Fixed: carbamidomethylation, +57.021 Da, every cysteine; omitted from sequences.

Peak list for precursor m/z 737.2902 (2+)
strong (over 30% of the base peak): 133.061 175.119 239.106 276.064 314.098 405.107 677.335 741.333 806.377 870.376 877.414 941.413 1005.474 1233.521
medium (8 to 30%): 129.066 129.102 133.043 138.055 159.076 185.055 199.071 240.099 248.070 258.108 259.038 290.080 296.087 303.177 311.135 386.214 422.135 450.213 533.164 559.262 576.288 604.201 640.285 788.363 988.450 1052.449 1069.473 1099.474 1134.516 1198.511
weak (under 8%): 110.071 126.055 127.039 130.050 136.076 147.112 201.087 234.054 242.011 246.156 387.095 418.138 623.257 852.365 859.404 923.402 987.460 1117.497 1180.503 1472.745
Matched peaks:
m/z 133.043: C(cam) immonium
m/z 175.119: y1
m/z 246.156: y2
m/z 248.070: a2
m/z 276.064: b2
m/z 303.177: y3
m/z 386.214: y4-CH4SO
m/z 387.095: b3-H2O
m/z 405.107: b3
m/z 418.138: internal CEQ
m/z 450.213: y4
m/z 533.164: b4
m/z 576.288: y5-CH4SO
m/z 604.201: b5
m/z 623.257: y5-NH3
m/z 640.285: y5
m/z 677.335: y6-CH4SO
m/z 741.333: y6
m/z 806.377: y7-CH4SO
m/z 852.365: y7-H2O
m/z 870.376: y7
m/z 877.414: y8-CH4SO
m/z 923.402: y8-H2O
m/z 941.413: y8
m/z 1005.474: y9-CH4SO
m/z 1052.449: y9-NH3
m/z 1069.473: y9
m/z 1134.516: y10-CH4SO
m/z 1180.503: y10-H2O
m/z 1198.511: y10
Candidate peptides:
1) DCEQAETW(+3.99)M(+15.99)GAR, probability 90%
Modifications: oxidation to kynurenine on W8 and oxidation on M9
Calculated monoisotopic mass: 1472.5660 Da
Precursor mass error: -0.1 ppm
Intensity explained: 57%
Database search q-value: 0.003
From protein: Spectrin alpha chain isoform X1 (LOC118262349, A0A9R0DVP7)
Measured neutral mass: 1472.566 Da
Order taken from the database: D1-C2

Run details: The study's record names Spodoptera frugiperda and Trichoplusia ni. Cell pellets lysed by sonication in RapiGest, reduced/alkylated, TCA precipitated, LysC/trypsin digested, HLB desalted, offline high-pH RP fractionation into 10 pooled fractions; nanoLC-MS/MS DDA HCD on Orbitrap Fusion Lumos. Experimental condition: strain: Sf21; material: cells; extract: tryptic peptides, high pH reversed-phase prefractionated; method: MaxQuant Andromeda peak list, HCD FTMS. Proteolysis: trypsin. The peak lists were processed by MaxQuant, which moves fragments of known charge to their 1+ m/z.